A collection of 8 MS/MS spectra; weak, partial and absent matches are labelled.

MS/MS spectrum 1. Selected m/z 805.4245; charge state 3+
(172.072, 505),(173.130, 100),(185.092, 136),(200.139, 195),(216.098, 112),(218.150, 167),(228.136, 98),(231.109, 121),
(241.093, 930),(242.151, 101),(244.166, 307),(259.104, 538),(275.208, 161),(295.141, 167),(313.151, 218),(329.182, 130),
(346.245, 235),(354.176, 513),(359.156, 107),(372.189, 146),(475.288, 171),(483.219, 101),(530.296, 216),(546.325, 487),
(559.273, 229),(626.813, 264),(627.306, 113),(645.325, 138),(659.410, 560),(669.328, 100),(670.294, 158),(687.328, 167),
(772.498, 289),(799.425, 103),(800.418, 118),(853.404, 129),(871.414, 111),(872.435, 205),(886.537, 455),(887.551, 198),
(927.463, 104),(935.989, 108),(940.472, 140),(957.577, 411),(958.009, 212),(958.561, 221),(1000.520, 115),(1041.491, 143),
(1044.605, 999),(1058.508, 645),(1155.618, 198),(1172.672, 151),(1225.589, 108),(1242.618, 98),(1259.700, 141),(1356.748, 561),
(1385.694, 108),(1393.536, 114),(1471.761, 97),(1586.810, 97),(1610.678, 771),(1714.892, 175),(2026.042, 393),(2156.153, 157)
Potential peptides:
  NGSIQSLKDDPSQSANLLAEAKK: moderate
Interpreted peaks: y10 = 1044.61 | b3-H2O = 241.09 | b10 = 1058.51 | y13 = 1356.75 | y6 = 659.41 | b3 = 259.10 | b4-H2O = 354.18 | b2 = 172.07 | y5 = 546.33 | y8 = 886.54 | y9 = 957.58 | y19-NH3 = 2026.04 | y7 = 772.50 | y3 = 346.25 | int PSQ = 313.15 | y18++ = 958.01 | int AK = 200.14 | y16 = 1714.89 | y4 = 475.29 | int PSQ-H2O = 295.14 | y2 = 275.21 | y20 = 2156.15 | y11 = 1172.67 | b4 = 372.19 | b10-NH3 = 1041.49 | y12 = 1259.70 | int PS = 185.09 | int SIQ = 329.18 | a3 = 231.11 | int QS = 216.10 | int KDD = 359.16 | prec-H2O+++ = 799.43 | int IQ = 242.15 | b5-NH3 = 483.22 | int NL = 228.14 | y15 = 1586.81 | y14 = 1471.76

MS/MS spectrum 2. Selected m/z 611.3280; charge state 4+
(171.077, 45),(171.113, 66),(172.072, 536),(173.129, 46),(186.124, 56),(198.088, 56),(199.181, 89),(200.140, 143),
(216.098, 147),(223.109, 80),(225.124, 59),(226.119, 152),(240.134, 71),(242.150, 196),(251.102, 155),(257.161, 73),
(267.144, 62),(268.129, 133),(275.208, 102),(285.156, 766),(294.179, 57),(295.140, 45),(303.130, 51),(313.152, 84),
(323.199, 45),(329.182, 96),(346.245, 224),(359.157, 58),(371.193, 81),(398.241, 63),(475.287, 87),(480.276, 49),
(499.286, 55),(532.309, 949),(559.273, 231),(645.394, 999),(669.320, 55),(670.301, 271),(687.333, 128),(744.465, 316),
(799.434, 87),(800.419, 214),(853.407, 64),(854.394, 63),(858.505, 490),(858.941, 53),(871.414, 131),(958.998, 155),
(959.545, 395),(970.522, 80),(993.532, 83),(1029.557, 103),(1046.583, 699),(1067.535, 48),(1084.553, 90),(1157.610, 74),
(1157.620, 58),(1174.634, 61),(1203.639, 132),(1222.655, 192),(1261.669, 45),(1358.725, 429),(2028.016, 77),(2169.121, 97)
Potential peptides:
  NGLIQSLKDDPSQSTNVLGEAKK: moderate
Interpreted peaks: y6 = 645.39 | y5 = 532.31 | b3 = 285.16 | y10 = 1046.58 | b2 = 172.07 | y8 = 858.51 | y13 = 1358.73 | y9 = 959.55 | y7 = 744.47 | y3 = 346.25 | int IQ = 242.15 | y18++ = 959.00 | int QS = 216.10 | int AK = 200.14 | b3-NH3 = 268.13 | y10-NH3 = 1029.56 | y2 = 275.21 | int IQS = 329.18 | b10 = 1084.55 | y4 = 475.29 | int PSQ = 313.15 | int LGEA = 371.19 | y19-NH3 = 2028.02 | a3 = 257.16 | int GL = 171.11 | b4 = 398.24 | b3-H2O = 267.14 | y11 = 1174.63 | y11-NH3 = 1157.62 | int KDD = 359.16 | int QS-H2O = 198.09 | y16++ = 858.94 | int SQS = 303.13 | y9++ = 480.28 | b10-NH3 = 1067.54 | y6++ = 323.20 | y12 = 1261.67 | int PSQ-H2O = 295.14

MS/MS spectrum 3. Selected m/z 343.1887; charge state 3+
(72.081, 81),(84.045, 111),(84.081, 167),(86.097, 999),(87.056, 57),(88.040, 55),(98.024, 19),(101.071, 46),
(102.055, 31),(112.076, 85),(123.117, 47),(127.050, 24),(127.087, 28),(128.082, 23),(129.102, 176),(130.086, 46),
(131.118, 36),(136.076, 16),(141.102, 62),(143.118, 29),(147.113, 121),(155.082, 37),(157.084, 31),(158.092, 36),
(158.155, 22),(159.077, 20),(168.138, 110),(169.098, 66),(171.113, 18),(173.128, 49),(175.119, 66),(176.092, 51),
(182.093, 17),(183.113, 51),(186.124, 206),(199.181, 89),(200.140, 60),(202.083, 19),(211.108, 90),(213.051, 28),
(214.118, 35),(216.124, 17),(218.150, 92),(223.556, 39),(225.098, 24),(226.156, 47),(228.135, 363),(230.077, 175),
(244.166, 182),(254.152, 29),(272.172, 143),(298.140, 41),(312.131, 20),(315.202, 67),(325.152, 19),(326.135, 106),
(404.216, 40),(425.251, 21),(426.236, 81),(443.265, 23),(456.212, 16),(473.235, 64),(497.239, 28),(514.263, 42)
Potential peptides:
  K(+43.01)LNDAQAPK: low
  (+43.01)-KLNDAQAPK: very low
Interpreted peaks, taking the likeliest candidate: imm. L/I = 86.10 | y2 = 244.17 | y1-H2O = 129.10 | imm. K-NH3 = 84.08 | y1 = 147.11 | imm. Q-NH3 = 84.05 | y4-NH3 = 426.24 | y3 = 315.20 | imm. N = 87.06 | imm. D = 88.04 | y2-H2O = 226.16 | imm. Q = 101.07 | y1-NH3 = 130.09 | b4 = 514.26 | b4-NH3 = 497.24 | y4 = 443.27 | y4-H2O = 425.25

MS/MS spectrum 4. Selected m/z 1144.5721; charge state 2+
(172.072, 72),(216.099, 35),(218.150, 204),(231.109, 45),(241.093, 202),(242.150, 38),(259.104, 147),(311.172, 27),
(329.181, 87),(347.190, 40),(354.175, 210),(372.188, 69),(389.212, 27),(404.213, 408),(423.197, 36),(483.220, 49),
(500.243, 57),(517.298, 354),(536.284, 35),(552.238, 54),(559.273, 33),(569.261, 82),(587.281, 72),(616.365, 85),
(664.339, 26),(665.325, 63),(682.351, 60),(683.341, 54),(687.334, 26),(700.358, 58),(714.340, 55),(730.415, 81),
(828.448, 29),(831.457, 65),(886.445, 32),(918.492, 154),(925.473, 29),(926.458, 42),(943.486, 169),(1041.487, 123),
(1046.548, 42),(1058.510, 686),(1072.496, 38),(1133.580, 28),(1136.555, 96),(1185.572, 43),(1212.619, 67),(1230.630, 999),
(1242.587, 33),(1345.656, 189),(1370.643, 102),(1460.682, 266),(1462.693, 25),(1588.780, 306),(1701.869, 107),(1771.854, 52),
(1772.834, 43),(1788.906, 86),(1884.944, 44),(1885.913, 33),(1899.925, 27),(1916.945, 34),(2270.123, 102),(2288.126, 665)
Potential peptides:
  NGSIQSLKDDPSQSTNVLGEAK: moderate
Interpreted peaks: y12 = 1230.63 | b10 = 1058.51 | prec = 2288.13 | y4 = 404.21 | y5 = 517.30 | y15 = 1588.78 | y14 = 1460.68 | b4-H2O = 354.18 | y2 = 218.15 | b3-H2O = 241.09 | y13 = 1345.66 | b9 = 943.49 | y9 = 918.49 | b3 = 259.10 | b10-NH3 = 1041.49 | y16 = 1701.87 | b13 = 1370.64 | y3-H2O = 329.18 | y17 = 1788.91 | y6 = 616.37 | b6-H2O = 569.26 | y7 = 730.42 | b6 = 587.28 | b2 = 172.07 | b4 = 372.19 | y12-H2O = 1212.62 | y8 = 831.46 | b7-H2O = 682.35 | b7 = 700.36 | b5 = 500.24 | b7-NH3 = 683.34 | b17 = 1771.85 | b5-NH3 = 483.22 | a3 = 231.11 | b18 = 1884.94 | b9-NH3 = 926.46 | y10 = 1046.55 | y3 = 347.19 | int IQ = 242.15 | int QS = 216.10 | y18 = 1916.95 | b12 = 1242.59 | y17-NH3++ = 886.45 | b9-H2O = 925.47 | b8 = 828.45 | y11 = 1133.58 | y18-NH3 = 1899.93 | y13-H2O++ = 664.34

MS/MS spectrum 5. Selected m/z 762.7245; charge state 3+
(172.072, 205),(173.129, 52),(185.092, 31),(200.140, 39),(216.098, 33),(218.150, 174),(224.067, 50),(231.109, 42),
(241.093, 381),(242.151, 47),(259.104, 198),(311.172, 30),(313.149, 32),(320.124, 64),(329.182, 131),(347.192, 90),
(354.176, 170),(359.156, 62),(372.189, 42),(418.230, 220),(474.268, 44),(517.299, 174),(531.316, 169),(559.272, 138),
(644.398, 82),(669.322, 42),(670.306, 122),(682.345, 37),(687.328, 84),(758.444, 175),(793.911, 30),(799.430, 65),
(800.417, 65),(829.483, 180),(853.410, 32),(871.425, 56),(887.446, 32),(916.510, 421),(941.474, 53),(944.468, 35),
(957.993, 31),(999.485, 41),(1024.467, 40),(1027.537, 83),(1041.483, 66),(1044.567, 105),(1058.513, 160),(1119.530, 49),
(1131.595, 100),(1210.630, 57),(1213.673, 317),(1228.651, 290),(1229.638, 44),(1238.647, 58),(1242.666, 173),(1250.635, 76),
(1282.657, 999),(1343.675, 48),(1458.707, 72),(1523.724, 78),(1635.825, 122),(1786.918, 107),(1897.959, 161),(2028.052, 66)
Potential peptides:
  NGSIQSLKDDPSQSANLLAEAK: moderate
Interpreted peaks: y9 = 916.51 | b3-H2O = 241.09 | y12 = 1228.65 | y4 = 418.23 | b2 = 172.07 | b3 = 259.10 | y8 = 829.48 | y7 = 758.44 | y2 = 218.15 | b4-H2O = 354.18 | y5 = 531.32 | y18-NH3 = 1897.96 | b10 = 1058.51 | y3-H2O = 329.18 | y17 = 1786.92 | y10 = 1044.57 | y11 = 1131.60 | y3 = 347.19 | y10-NH3 = 1027.54 | y6 = 644.40 | y14 = 1458.71 | y19 = 2028.05 | b10-NH3 = 1041.48 | int KDD = 359.16 | y13 = 1343.68 | int IQ = 242.15 | b4 = 372.19 | a3 = 231.11 | y2-H2O = 200.14 | int QS = 216.10 | int PSQ = 313.15 | int PS = 185.09 | y18++ = 957.99 | y15++ = 793.91

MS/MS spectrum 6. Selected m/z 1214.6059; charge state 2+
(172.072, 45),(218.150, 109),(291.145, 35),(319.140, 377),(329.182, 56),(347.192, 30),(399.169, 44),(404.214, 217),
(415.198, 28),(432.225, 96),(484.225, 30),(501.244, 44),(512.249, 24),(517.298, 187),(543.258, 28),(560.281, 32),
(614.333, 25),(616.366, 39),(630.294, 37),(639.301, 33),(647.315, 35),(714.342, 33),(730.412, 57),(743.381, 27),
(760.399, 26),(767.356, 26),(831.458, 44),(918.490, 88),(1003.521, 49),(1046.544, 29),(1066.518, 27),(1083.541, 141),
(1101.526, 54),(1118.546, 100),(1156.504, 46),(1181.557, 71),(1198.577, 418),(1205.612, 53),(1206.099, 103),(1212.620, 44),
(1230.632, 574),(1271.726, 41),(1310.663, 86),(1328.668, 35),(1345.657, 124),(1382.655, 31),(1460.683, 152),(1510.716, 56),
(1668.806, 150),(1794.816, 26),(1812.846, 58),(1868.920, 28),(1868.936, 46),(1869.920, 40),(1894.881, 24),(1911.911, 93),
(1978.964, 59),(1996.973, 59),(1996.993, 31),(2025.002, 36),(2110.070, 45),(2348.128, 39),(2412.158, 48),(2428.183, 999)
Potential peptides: unassigned

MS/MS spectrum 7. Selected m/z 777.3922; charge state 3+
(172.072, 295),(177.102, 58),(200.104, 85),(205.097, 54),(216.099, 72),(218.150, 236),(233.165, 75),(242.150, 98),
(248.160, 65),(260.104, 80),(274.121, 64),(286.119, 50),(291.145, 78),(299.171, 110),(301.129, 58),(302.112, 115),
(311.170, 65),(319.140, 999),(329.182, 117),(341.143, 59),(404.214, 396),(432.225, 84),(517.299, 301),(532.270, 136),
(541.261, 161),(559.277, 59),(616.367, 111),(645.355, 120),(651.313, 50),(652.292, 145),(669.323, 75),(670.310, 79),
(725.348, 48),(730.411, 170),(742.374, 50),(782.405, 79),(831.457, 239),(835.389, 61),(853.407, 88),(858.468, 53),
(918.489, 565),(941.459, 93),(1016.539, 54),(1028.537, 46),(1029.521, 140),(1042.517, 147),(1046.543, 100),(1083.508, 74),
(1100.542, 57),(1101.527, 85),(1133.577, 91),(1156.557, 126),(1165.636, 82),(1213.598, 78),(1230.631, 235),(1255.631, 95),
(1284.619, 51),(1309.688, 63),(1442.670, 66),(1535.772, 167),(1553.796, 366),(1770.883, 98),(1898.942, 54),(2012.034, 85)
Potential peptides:
  NGFIQSLKD(-18.01)DPSQSTNVLGEAK: low
  NGFIQSLKDD(-18.01)PSQSTNVLGEAK: low
  NGFIQS(-18.01)LKDDPSQSTNVLGEAK: very low
Interpreted peaks, taking the likeliest candidate: b3 = 319.14 | y9 = 918.49 | y4 = 404.21 | y5 = 517.30 | b2 = 172.07 | y8 = 831.46 | y2 = 218.15 | y12 = 1230.63 | y7 = 730.41 | y10-NH3 = 1029.52 | y3-H2O = 329.18 | b3-NH3 = 302.11 | y6 = 616.37 | y10 = 1046.54 | y17 = 1770.88 | int IQ = 242.15 | y18-NH3++ = 941.46 | y11 = 1133.58 | y19 = 2012.03 | b4 = 432.23 | a3 = 291.15 | y12-NH3 = 1213.60 | b10-NH3 = 1083.51 | int QS = 216.10 | y14 = 1442.67 | int KD(-18.01)D = 341.14 | int GF-CO = 177.10 | b3-H2O = 301.13 | b10 = 1100.54 | int GF = 205.10 | y18 = 1898.94 | b12 = 1284.62 | y10-H2O = 1028.54

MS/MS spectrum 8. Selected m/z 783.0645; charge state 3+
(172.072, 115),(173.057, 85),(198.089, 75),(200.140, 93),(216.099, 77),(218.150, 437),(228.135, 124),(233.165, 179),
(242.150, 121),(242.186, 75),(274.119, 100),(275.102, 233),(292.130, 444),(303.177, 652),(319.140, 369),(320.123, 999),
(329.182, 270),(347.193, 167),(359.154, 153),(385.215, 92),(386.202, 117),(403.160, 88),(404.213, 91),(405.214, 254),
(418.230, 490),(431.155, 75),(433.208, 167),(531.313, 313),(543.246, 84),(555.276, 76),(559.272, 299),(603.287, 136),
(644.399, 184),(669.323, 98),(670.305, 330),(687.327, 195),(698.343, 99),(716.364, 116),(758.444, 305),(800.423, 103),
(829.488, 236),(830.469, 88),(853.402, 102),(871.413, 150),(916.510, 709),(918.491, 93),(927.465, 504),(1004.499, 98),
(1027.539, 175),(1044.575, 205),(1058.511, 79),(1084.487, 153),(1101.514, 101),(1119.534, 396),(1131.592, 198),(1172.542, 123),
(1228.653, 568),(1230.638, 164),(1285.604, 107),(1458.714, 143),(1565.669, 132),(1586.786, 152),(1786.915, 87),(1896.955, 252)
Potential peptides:
  N(+0.98)GFIQSLKDDPSQSANLLAEAK: high
Monoisotopic mass: 2346.1703 Da
Matched intensity: 62%
Interpreted peaks: b3 = 320.12 | y9 = 916.51 | y12 = 1228.65 | y4 = 418.23 | a3 = 292.13 | y2 = 218.15 | b10 = 1119.53 | y5 = 531.31 | y7 = 758.44 | y3-H2O = 329.18 | a4 = 405.21 | y18-H2O = 1896.96 | y8 = 829.49 | y10 = 1044.58 | y11 = 1131.59 | y6 = 644.40 | y10-NH3 = 1027.54 | y3 = 347.19 | b4 = 433.21 | int KDD = 359.15 | y15 = 1586.79 | y14 = 1458.71 | int NL = 228.14 | int IQ = 242.15 | int SANL = 386.20 | b12-H2O = 1285.60 | b10-H2O = 1101.51 | b9 = 1004.50 | y2-H2O = 200.14 | y17 = 1786.92 | b2 = 173.06 | int QS = 216.10 | int LK = 242.19 | int QS-H2O = 198.09

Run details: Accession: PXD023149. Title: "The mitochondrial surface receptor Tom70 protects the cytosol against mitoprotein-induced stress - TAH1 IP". Sampled organism(s): Saccharomyces cerevisiae. The peptides result from digestion with trypsin. Instrument of acquisition: Q Exactive HF. Processing: isotope clusters collapsed and converted to charge 1; other peaks left as measured.